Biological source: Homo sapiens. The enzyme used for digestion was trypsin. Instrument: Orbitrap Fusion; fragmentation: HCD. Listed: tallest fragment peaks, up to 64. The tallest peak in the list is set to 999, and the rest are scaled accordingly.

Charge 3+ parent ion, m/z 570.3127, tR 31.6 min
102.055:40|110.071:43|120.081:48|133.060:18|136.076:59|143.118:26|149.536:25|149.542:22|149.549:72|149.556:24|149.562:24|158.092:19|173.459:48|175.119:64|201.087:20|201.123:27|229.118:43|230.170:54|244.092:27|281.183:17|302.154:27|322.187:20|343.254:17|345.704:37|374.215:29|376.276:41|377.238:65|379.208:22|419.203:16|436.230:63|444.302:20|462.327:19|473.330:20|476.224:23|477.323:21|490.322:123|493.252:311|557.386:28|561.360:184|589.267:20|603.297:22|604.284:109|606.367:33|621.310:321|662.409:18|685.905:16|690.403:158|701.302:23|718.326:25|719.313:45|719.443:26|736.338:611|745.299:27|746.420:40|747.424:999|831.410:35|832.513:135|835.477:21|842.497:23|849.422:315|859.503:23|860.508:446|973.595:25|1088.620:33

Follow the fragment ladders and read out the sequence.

Precursor: m/z 570.3127; charge: 3+; neutral mass: 1707.916 Da.

y ions, from the C-terminus, starting at water plus a proton (19.018):
y1 175.119: +156.101 = R
y2 322.187: +147.068 = F
y3 379.208: +57.021 = G
y4 436.230: +57.022 = G
y5 493.252: +57.022 = G
y6 621.310: +128.058 = Q
y7 736.338: +115.028 = D
y8 849.422: +113.084 = L/I
End of the y ladder to MH+: 859.50 = a stretch of undetermined residues

b series, N-terminal residue first, counted from a proton (1.007):
b1 377.238: +376.231 = F with the terminal +229.16
b2 490.322: +113.084 = L/I
b3 561.360: +71.038 = A
b4 690.403: +129.043 = E
b5 747.424: +57.021 = G
b6 860.508: +113.084 = L/I
b7 973.595: +113.087 = L/I
b8 1088.620: +115.025 = D

The spectrum is assigned to [TMT6plex]-FIAEGIIDQGGGFR, calculated mass 1707.915 Da. Note that the steps do not separate L from I.

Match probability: 99%
Peak assignments: 175.119 y1 | 322.187 y2 | 379.208 y3 | 436.230 y4 | 493.252 y5 | 621.310 y6 | 736.338 y7 | 849.422 y8 | 377.238 b1 | 490.322 b2 | 561.360 b3 | 690.403 b4 | 747.424 b5 | 860.508 b6 | 973.595 b7 | 1088.620 b8 | 158.092 y1-17 | 419.203 y4-17 | 476.224 y5-17 | 604.284 y6-17 | 718.326 y7-18 | 719.313 y7-17 | 831.410 y8-18 | 842.497 b6-18 | 462.327 a2 | 662.409 a4 | 832.513 a6 | 201.087 int AE | 201.123 int ID-28 | 229.118 int ID | 244.092 int DQ | 102.055 imm(E) | 120.081 imm(F) | 230.170 whole tag